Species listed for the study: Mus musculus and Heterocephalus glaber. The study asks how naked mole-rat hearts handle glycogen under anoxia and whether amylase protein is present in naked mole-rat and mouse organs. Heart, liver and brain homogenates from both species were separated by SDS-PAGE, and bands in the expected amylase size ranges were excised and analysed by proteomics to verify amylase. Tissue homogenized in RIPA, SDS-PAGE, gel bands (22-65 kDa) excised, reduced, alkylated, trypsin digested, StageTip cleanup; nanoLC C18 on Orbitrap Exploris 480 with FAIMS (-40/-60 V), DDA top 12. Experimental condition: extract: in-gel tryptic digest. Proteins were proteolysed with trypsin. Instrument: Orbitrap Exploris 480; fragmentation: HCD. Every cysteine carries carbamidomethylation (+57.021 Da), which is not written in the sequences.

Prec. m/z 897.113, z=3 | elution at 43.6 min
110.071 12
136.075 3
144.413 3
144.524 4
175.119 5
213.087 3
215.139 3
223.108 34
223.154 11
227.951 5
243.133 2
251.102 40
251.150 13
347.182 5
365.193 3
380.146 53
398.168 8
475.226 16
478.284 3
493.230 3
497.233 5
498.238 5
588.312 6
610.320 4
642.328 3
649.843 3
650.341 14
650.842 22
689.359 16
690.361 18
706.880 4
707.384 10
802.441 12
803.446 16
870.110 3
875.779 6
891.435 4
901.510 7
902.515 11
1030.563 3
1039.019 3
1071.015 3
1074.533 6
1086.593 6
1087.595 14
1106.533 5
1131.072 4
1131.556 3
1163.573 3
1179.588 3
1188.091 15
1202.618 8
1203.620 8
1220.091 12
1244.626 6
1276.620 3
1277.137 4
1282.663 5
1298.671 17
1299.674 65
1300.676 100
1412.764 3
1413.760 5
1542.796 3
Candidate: HLNLAENSSYM[Oxidation]HVYRELEQAIR [90%]
Mods: oxidation on M11 | Theoretical neutral mass: 2688.3078 Da | Share of listed intensity explained: 21% | Order not fixed by the main ion series: E6-M11, H12-I21
Peak assignments: 110.071 Imm-H | 136.075 Imm-Y | 175.119 y1 | 223.154 a2 | 251.150 b2 | 347.182 b3-H2O | 365.193 b3 | 475.226 b9-NH3^2 | 478.284 b4 | 707.384 y11^2 | 875.779 precursor-CH4SO^3 | 891.435 precursor-NH3^3 | 1071.015 y17^2 | 1074.533 y18-CH4SO^2 | 1106.533 y18^2 | 1188.091 y20-CH4SO^2 | 1220.091 y20^2 | 1244.626 y21-CH4SO^2 | 1276.620 y21^2 | 1413.760 y11 | 1542.796 y12-H2O